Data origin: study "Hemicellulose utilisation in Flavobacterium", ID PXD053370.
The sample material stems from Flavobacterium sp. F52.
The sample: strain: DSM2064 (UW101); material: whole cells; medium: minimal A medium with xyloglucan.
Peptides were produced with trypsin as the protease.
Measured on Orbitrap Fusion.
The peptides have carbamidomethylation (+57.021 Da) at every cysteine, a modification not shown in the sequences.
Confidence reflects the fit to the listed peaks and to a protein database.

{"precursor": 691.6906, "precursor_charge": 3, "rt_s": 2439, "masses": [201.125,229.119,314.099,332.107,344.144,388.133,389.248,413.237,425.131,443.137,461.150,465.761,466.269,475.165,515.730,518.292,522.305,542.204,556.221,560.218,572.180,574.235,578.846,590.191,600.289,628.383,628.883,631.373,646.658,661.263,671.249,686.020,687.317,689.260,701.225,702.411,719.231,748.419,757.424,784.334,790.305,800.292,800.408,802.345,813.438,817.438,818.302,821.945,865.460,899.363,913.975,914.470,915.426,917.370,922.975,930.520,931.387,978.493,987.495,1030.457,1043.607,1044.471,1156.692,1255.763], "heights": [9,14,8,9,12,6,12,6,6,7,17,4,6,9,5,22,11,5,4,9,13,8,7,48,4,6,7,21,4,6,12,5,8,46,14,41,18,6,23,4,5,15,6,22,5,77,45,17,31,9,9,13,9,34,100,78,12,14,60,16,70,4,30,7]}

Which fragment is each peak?
y3 +NKK (389.248), y4 +E (518.292), y5 +I (631.373), y6 +A (702.411), y7 +D (817.438), y8 +L (930.520), y8 2+ (465.761), y9 +L (1043.607), y9 2+ (522.305), y10 +I (1156.692), y10 2+ (578.846), y11 +V (1255.763), y11 2+ (628.383), y13 2+ +EE (757.424), y14 2+ +E (821.945), y15 2+ +S (865.460), y16 2+ +D (922.975), y17 2+ +E (987.495), b2 +VE (229.119), b3 +D (344.144), b5 +SE (560.218), b6 +E (689.260), b7 +E (818.302), b8 +V (917.370), b9 +I (1030.457), y7-NH3 (800.408), y13-H2O 2+ (748.419), y14-NH3 2+ (813.438), y16-H2O 2+ (913.975), y17-H2O 2+ (978.493), b5-H2O (542.204), b6-H2O (671.249), b7-H2O (800.292), b8-H2O (899.363), a2 (201.125), a6 (661.263), a7 (790.305), precursor-NH3 3+ (686.020), internal EDS-H2O (314.099), internal EDS (332.107), internal EEE (388.133), internal LLDA (413.237), internal EDSE (461.150), internal SEEE (475.165), y11 2+ iso1 (628.883), y16-H2O 2+ iso1 (914.470)

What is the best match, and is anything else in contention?
VEDSEEEVILLDAIENKK
Estimated probability: 0.99